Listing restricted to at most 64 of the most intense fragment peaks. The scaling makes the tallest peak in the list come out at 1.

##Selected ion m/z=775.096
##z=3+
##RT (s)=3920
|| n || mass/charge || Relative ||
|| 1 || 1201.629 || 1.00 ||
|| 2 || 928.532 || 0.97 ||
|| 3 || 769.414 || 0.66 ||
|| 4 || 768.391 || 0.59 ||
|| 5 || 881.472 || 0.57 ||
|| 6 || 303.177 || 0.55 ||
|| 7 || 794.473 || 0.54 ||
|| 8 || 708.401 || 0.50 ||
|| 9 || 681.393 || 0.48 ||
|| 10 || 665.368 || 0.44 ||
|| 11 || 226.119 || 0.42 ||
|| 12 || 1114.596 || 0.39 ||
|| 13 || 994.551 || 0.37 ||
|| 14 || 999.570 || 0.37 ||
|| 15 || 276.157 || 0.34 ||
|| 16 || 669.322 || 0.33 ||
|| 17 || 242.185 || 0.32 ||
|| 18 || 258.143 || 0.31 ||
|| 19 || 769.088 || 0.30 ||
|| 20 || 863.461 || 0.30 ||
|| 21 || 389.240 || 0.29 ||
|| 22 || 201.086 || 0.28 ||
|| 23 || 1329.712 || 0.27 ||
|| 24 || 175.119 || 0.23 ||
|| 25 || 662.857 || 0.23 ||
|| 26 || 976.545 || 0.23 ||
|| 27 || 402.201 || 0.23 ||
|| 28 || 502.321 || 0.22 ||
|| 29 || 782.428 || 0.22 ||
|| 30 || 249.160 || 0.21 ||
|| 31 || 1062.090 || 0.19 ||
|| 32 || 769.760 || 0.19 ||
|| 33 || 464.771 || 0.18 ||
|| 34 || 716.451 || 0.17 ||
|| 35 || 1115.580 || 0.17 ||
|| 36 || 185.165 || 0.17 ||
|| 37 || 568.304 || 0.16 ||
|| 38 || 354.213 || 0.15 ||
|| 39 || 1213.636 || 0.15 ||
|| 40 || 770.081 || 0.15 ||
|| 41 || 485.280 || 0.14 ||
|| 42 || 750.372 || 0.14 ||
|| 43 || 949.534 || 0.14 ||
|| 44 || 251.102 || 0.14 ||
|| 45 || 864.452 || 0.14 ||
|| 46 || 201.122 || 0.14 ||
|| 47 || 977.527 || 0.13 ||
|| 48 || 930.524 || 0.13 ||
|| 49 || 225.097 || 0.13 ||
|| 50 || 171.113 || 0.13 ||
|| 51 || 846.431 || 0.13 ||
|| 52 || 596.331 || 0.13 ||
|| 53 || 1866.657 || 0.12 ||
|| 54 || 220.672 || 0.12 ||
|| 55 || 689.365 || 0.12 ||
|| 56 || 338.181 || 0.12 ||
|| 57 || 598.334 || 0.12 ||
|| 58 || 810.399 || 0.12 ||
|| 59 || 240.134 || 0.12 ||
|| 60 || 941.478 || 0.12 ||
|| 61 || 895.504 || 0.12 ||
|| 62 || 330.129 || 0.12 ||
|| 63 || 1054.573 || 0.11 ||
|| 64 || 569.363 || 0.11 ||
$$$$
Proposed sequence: (+42.01)-GTPQKDVIIKSDAPDTLLLEK (confident, 99%)
Mods: acetylation on the N-terminus
Calculated mass: 2322.2682 Da
Intensity explained: 72%
Source protein: Geranylgeranyl transferase type-2 subunit beta (RABGGTB, P53611)
Organism: Homo sapiens
Residues whose order the peaks leave open: G1-T2, P3-Q4, K5-D6, P14-D15, T16-L17, E20-K21
Labelled peaks: y11 = 1201.63; y8 = 928.53; precursor-NH3^3 = 769.41; b7 = 768.39; b8 = 881.47; y19^3 = 708.40; int PQKDVI = 681.39; y12^2 = 665.37; int PQ = 226.12; y10 = 1114.60; b9 = 994.55; y9 = 999.57; y2 = 276.16; b6 = 669.32; int IK = 242.19; y2-H2O = 258.14; precursor-H2O^3 = 769.09; b8-H2O = 863.46; y3 = 389.24; b2 = 201.09; y12 = 1329.71; b12^2 = 662.86; b9-H2O = 976.55; int KSDA = 402.20; y4 = 502.32; y19^2 = 1062.09; y8^2 = 464.77; y6 = 716.45; int PQKDV = 568.30; int PQK = 354.21; b7-H2O = 750.37; y17^2 = 949.53; b8-NH3 = 864.45; b9-NH3 = 977.53; b16-NH3^2 = 846.43; b11-H2O^2 = 596.33; b13-H2O^2 = 689.37

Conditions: The sample was sourced from Homo sapiens. Sample conditions: strain: HEK293; material: cell lysate; extract: GFP-Trap affinity pull-down. enzyme=trypsin. The measurements used Q Exactive HF-X as the mass spectrometer and HCD for fragmentation.